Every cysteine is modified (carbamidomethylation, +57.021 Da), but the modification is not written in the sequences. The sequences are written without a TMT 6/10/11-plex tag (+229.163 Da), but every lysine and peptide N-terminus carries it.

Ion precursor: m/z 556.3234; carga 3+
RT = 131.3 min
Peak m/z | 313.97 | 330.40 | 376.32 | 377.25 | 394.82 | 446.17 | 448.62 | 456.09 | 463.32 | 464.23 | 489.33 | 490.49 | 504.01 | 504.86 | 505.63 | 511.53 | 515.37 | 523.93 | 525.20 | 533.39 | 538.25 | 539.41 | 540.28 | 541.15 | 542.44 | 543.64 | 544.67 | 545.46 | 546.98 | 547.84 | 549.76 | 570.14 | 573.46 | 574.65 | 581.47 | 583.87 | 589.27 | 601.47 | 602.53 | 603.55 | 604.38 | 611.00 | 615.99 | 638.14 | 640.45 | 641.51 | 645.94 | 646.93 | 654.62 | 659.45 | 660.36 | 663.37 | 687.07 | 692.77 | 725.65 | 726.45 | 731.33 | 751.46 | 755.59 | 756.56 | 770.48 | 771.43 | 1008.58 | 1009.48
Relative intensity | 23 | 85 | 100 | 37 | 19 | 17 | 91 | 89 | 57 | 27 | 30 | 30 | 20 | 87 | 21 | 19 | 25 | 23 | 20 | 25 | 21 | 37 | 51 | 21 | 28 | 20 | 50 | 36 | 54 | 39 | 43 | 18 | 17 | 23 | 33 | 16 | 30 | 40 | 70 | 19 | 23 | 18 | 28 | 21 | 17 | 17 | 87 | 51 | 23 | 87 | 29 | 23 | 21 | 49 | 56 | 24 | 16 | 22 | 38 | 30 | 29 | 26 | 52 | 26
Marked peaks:
m/z 376.32: y1
m/z 645.94: y10^2
m/z 504.86: b7^2
m/z 659.45: y4
m/z 330.40: y4^2
m/z 463.32: y2
m/z 1008.58: b7
m/z 589.27: y8^2
m/z 660.36: y4 isotope
m/z 770.48: y5-18
m/z 1009.48: b7 isotope
m/z 604.38: b4
m/z 751.46: b5
m/z 394.82: y5^2
Peptide call: FGGIFQEPVSK
Assignment confidence: 0.99
Precursor mass error: -0.7 ppm; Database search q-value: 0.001; Protein: Very large A-kinase anchor protein (CRYBG3, Q68DQ2); Residues: 2255-2265; Order taken from the database: P8-V9

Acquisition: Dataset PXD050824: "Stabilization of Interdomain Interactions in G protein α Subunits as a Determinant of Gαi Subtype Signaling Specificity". The analysed material came from Homo sapiens. Proteolytic enzyme: trypsin. Spectra were recorded on Orbitrap Fusion using CID fragmentation. Fragment m/z values are accurate only to about 0.5.